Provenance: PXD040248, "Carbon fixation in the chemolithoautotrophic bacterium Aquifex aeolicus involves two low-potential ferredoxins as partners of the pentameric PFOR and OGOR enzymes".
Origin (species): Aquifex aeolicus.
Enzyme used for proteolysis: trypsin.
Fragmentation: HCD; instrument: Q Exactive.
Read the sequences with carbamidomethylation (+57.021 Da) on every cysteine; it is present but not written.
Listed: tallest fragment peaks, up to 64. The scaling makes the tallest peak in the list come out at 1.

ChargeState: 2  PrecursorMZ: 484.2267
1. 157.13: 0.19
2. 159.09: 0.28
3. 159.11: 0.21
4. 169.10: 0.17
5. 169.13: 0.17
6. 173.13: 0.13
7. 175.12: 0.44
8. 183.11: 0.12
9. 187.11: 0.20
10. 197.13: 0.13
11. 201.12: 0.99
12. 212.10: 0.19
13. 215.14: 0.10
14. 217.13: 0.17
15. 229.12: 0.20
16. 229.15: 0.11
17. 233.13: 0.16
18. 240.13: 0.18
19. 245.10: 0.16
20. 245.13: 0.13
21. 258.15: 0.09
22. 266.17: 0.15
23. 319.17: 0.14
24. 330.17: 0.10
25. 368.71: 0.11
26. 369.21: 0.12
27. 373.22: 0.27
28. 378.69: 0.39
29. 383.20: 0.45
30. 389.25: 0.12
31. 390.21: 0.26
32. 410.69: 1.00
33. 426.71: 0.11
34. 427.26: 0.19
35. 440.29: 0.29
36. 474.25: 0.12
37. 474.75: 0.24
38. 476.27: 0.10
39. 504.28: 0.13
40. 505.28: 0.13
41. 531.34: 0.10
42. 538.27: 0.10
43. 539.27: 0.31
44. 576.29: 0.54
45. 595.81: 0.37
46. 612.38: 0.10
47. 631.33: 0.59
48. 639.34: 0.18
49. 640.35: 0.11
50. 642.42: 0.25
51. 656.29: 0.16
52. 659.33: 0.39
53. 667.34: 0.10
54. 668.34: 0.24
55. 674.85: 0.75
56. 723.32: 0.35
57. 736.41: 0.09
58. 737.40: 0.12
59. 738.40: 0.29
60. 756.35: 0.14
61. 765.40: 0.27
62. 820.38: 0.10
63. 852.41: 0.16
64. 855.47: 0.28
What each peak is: [(159.09, "W immonium"), (175.12, "y1"), (217.13, "a2"), (245.13, "b2"), (319.17, "y3"), (378.69, "y7-CH4SO++"), (390.21, "y4"), (410.69, "y7++"), (576.29, "y5"), (659.33, "y6-CH4SO"), (723.32, "y6"), (820.38, "y7")]
Top hit: FPM[Oxidation]WAGSR
Certainty: secure, 99%
Modifications: oxidation on M3 | Precursor mass error: +0.7 ppm | Share of listed intensity explained: 28% | From protein: Ferredoxin oxidoreductase alpha subunit (forA1, O67254) | Specificity: one end was not made by the enzyme | Residues the ladder does not order: G6-S7